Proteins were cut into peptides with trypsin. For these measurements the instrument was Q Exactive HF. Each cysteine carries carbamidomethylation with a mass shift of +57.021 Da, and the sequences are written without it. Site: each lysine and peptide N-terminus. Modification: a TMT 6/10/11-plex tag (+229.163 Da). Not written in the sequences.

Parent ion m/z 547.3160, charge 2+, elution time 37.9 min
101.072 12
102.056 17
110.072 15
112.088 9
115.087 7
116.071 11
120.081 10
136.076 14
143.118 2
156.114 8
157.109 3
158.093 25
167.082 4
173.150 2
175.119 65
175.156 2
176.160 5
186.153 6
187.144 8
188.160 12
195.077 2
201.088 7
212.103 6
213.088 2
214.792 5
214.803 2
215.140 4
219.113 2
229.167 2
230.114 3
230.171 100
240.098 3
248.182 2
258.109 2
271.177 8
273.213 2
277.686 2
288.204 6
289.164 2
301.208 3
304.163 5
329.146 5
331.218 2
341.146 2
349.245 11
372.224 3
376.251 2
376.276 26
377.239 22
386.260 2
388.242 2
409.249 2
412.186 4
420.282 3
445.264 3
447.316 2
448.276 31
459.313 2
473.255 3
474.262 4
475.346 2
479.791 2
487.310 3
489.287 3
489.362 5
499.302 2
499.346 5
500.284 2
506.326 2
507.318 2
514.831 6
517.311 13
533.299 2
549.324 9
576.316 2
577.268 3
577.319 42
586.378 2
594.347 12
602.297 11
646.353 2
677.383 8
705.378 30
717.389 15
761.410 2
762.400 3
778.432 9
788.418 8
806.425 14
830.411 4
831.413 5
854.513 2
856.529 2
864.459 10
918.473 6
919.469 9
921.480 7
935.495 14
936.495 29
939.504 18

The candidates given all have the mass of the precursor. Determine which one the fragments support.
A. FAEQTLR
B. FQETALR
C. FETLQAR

A

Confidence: 0.99
Ion assignments: [(230.171, "intact tag"), (175.119, "y1"), (577.319, "b3"), (448.276, "b2"), (705.378, "b4"), (158.093, "y1-NH3"), (377.239, "b1"), (102.056, "immonium E"), (717.389, "y6"), (806.425, "b5"), (517.311, "y4"), (101.072, "immonium Q"), (349.245, "a1"), (120.081, "immonium F"), (778.432, "a5"), (112.088, "immonium R-NH3"), (549.324, "a3"), (788.418, "b5-H2O"), (677.383, "a4"), (271.177, "y2-NH3"), (288.204, "y2"), (329.146, "int(AEQ)"), (157.109, "y1-H2O"), (420.282, "a2"), (372.224, "y3-NH3"), (500.284, "y4-NH3"), (646.353, "y5"), (499.302, "y4-H2O")]